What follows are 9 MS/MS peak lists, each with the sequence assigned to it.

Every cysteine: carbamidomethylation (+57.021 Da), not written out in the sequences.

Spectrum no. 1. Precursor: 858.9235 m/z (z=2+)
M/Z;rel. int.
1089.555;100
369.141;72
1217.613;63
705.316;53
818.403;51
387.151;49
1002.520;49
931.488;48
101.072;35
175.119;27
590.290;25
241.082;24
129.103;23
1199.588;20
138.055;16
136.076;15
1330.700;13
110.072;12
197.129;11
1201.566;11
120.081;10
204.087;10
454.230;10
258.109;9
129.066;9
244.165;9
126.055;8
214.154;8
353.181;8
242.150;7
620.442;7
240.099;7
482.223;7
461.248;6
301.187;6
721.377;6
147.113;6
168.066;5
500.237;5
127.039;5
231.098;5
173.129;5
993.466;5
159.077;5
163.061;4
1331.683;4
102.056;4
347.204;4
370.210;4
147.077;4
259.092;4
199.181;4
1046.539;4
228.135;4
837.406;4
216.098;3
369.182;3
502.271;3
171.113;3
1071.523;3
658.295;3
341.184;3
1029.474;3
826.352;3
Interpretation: EEQIQSALLDENTAR (confidence 99%)
Mods: none; Calculated monoisotopic mass: 1715.8326 Da; Explained intensity: 72%; Backbone bonds with an ion: 12 of 14; From protein: 33 kDa inner dynein arm light chain, axonemal, putative (Tb10.26.0070, Q389G1); Residues the ladder does not order: T13-A14
Assignments: imm(Q) 101.072, a1 102.056, int SA 159.077, y1 175.119, int QI-CO 214.154, int QS 216.098, a2 231.098, int EQ-H2O 240.099, b2-H2O 241.082, int QI 242.150, int EQ 258.109, b2 259.092, y3 347.204, b3-H2O 369.141, int QIQ 370.210, b3 387.151, y4 461.248, b4-H2O 482.223, b4 500.237, y5 590.290, y6 705.316, y7 818.403, y8 931.488, y9 1002.520, y10 1089.555, y11 1217.613, y12 1330.700

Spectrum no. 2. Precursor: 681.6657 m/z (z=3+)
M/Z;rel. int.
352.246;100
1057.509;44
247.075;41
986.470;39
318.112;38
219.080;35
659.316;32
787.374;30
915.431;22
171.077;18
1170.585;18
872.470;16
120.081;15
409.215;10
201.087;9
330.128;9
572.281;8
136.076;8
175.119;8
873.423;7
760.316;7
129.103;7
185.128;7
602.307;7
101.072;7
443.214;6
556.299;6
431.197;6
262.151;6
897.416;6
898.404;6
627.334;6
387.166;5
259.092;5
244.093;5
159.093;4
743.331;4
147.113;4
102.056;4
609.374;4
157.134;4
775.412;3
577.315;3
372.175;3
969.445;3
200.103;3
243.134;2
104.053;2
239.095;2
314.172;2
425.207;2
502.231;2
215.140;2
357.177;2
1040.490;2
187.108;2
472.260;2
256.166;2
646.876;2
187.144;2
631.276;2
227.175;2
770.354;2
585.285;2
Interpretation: DMAIAEELLAAQQSYFSR (confidence 99%)
Mods: none; Calculated monoisotopic mass: 2041.9779 Da; Explained intensity: 56%; Backbone bonds with an ion: 14 of 17; From protein: Paraflagellar rod component (Tb08.29O9.260, Q580G8); Residues the ladder does not order: D1-M2, L9-A11
Assignments: imm(Q) 101.072, imm(E) 102.056, imm(M) 104.053, imm(F) 120.081, imm(Y) 136.076, int AI-CO 157.134, y1 175.119, int AI 185.128, int AQ 200.103, int AE 201.087, int EL-CO 215.140, a2 219.080, int LL 227.175, int EL 243.134, b2 247.075, int AIA 256.166, int EE 259.092, y2 262.151, int IAE 314.172, b3 318.112, int AEE 330.128, int EEL 372.175, y3 409.215, b4 431.197, int IAEE 443.214, b5 502.231, y4 572.281, b6 631.276, y5 659.316, b7 760.316, y6-NH3 770.354, y6 787.374, y7-H2O 897.416, y7-NH3 898.404, y7 915.431, y8-NH3 969.445, y9-NH3 1040.490, y10 1170.585

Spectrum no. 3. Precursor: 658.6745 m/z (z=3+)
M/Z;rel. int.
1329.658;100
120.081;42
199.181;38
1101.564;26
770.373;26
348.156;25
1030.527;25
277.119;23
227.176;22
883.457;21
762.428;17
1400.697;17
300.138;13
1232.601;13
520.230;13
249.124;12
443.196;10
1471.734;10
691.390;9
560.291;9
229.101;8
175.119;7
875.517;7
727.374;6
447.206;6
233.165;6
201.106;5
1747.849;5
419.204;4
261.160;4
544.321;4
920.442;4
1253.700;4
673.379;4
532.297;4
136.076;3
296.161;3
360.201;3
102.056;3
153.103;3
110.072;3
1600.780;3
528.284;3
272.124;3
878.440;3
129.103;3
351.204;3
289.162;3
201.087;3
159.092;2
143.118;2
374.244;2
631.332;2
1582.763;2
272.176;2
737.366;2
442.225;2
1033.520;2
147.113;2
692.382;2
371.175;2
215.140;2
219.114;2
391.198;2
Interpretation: LLFEAAPMAFLIHCAGGR (confidence 99%)
Mods: only the fixed ones; Calculated monoisotopic mass: 1973.0015 Da; Explained intensity: 82%; Backbone bonds with an ion: 14 of 17; From protein: fructose-bisphosphatase (1F7.270, Q586C9); Residues the ladder does not order: I12-H13
Assignments: imm(E) 102.056, imm(H) 110.072, imm(F) 120.081, y1 175.119, a2 199.181, int EA 201.087, int PM-CO 201.106, int AF 219.114, b2 227.176, int PM 229.101, int LF-CO 233.165, int FE-CO 249.124, int LF 261.160, int EAA 272.124, int FE 277.119, y3 289.162, int APM 300.138, int FEA 348.156, y4 360.201, int AAPM 371.175, b3 374.244, int PMAF 447.206, y5 520.230, int PMAFL 560.291, int PMAFLI 673.379, y7 770.373, y8 883.457, y9 1030.527, y10 1101.564, y11 1232.601, y12 1329.658, y13 1400.697, y14 1471.734, y15-H2O 1582.763, y15 1600.780, y16 1747.849

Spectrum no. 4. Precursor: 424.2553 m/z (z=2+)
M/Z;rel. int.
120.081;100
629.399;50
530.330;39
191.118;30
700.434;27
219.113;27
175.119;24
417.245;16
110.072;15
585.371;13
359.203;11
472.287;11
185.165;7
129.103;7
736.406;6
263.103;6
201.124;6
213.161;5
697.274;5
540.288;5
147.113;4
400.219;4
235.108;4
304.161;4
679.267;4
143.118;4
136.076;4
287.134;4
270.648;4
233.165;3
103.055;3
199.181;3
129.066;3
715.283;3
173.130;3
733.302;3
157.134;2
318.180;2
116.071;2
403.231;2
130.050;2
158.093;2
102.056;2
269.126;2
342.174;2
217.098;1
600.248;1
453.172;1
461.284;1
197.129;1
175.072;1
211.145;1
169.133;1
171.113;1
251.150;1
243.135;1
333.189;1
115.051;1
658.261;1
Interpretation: FAVLLER (confidence 99%)
Mods: none; Calculated monoisotopic mass: 846.4963 Da; Explained intensity: 70%; Backbone bonds with an ion: 6 of 6; From protein: Proteasome regulatory non-ATP-ase subunit (Tb11.01.6030, Q381Z4); Residues the ladder does not order: none
Assignments: imm(E) 102.056, imm(F) 120.081, int AV-CO 143.118, y1-NH3 158.093, int AV 171.113, y1 175.119, int VL-CO 185.165, a2 191.118, int VL 213.161, b2 219.113, int LE 243.135, y2-NH3 287.134, y2 304.161, b3 318.180, y3-NH3 400.219, y3 417.245, y4 530.330, y5 629.399, y6 700.434

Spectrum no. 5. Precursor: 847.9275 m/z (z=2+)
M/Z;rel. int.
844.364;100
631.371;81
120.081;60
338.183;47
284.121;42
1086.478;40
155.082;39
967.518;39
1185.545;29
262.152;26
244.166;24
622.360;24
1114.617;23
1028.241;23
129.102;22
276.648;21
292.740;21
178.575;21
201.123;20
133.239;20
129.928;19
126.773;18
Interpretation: GPELLVELPMYDYR (confidence 90%)
Mods: none; Calculated monoisotopic mass: 1693.8385 Da; Explained intensity: 39%; Backbone bonds with an ion: 6 of 13; From protein: non-specific serine/threonine protein kinase (Tb09.211.4890, Q38D21); Residues the ladder does not order: G1-P2, E7-L8, P9-D12, Y13-R14
Assignments: b2 155.082, b3 284.121, y2 338.183, y6 844.364, y8 1086.478, y9 1185.545

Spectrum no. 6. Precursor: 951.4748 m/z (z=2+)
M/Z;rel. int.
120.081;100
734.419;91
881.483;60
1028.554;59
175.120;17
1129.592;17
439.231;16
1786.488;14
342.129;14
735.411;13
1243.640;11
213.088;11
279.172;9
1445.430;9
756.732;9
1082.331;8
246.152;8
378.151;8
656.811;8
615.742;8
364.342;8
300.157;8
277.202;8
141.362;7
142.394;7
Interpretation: GLFPDENTFFPVVYTR (confidence 90%)
Mods: none; Calculated monoisotopic mass: 1900.9359 Da; Explained intensity: 75%; Backbone bonds with an ion: 7 of 15; From protein: Membrane-bound acid phosphatase 1 (Tb11.01.4701, Q382M3); Residues the ladder does not order: G1-E6, P11-V13, Y14-T15
Assignments: imm(F) 120.081, y1 175.120, int PD 213.088, int PDE 342.129, y3 439.231, y6 734.419, y7 881.483, y8 1028.554, y9 1129.592, y10 1243.640

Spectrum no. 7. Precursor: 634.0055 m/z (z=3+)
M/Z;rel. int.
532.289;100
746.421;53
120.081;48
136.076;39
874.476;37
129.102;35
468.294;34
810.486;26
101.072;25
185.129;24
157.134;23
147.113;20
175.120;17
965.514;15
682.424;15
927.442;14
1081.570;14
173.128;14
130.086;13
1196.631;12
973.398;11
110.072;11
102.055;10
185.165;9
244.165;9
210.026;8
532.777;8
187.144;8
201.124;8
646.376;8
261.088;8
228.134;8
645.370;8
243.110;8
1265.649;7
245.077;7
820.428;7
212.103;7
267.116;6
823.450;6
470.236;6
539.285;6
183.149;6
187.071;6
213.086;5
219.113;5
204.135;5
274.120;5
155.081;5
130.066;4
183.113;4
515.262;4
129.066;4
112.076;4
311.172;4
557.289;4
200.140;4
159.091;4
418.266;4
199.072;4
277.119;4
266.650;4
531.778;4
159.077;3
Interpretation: LAADSVGGQQVQTIPM[Oxidation]IR (confidence 90%)
Mods: oxidation on M16; Calculated monoisotopic mass: 1898.9884 Da; Explained intensity: 47%; Backbone bonds with an ion: 8 of 17; From protein: ATP synthase subunit alpha, mitochondrial (Tb427.07.7420, Q9GS23); Residues the ladder does not order: L1-A2, A3-V6, G7-Q10, P15-I17
Assignments: imm(Q) 101.072, a2 157.134, y1 175.120, b2 185.129, int GGQ 243.110, y4++ 266.650, y4-CH4SO 468.294, y4-NH3 515.262, y4 532.289, b6-H2O 539.285, b6 557.289, y5 645.370, y6-CH4SO 682.424, y6 746.421, y7-CH4SO 810.486, y7 874.476, b10 927.442

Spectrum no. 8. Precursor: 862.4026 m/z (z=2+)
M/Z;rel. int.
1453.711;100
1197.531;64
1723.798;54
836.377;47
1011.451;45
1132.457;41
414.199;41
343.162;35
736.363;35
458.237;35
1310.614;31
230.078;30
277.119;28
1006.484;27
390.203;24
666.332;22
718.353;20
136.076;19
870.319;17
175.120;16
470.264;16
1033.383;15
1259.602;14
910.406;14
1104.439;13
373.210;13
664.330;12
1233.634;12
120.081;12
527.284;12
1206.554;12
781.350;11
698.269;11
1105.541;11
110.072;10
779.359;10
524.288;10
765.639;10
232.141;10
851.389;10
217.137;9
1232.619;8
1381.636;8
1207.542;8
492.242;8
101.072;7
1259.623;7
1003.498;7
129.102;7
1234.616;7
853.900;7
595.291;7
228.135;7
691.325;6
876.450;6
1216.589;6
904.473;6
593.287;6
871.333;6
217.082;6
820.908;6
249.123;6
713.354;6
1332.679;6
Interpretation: DNLALWTEDAHPEGR (confidence 99%)
Mods: none; Calculated monoisotopic mass: 1722.7962 Da; Explained intensity: 39%; Backbone bonds with an ion: 11 of 14; From protein: 14-3-3-like protein, putative (Tb11.02.4700, Q384Y3); Residues the ladder does not order: D1-N2, E8-D9, P12-E13
Assignments: imm(H) 110.072, y1 175.120, b2 230.078, y2 232.141, b3 343.162, b4 414.199, y4 458.237, b5 527.284, y5 595.291, y6 666.332, y12++ 691.325, parent-NH3++ 853.900, y8 910.406, y9 1011.451, y10 1197.531, y11 1310.614, parent 1723.798

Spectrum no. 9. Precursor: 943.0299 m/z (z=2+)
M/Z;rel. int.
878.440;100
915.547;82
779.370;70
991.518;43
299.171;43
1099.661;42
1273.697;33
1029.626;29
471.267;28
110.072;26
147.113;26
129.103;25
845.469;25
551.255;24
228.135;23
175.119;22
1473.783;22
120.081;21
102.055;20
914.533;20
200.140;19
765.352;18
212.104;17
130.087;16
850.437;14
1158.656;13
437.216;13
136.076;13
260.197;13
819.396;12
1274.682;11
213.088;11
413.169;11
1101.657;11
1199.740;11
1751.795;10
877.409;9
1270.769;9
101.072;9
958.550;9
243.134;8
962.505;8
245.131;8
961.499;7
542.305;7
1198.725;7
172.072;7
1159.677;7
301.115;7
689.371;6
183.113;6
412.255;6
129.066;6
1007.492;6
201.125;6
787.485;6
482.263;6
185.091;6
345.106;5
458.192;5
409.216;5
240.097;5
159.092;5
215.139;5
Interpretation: QVAISLDSLLGVFAPAQR (confidence 99%)
Mods: none; Calculated monoisotopic mass: 1884.0469 Da; Explained intensity: 26%; Backbone bonds with an ion: 11 of 17; Residues the ladder does not order: Q1-V2, S5-L6, S8-L9, G11-V12, P15-Q17
Assignments: a1 101.072, imm(F) 120.081, y1 175.119, a2 200.140, b2 228.135, b3 299.171, b4 412.255, y4 471.267, b5-NH3 482.263, y5 542.305, y6 689.371, y8 845.469, y9 958.550, y11 1158.656, y12 1273.697, y14 1473.783

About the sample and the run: organism=Trypanosoma brucei. The digest was prepared with trypsin. What were the spectra measured on? Q Exactive. Charge deconvolution was applied to those fragments whose charge was readable.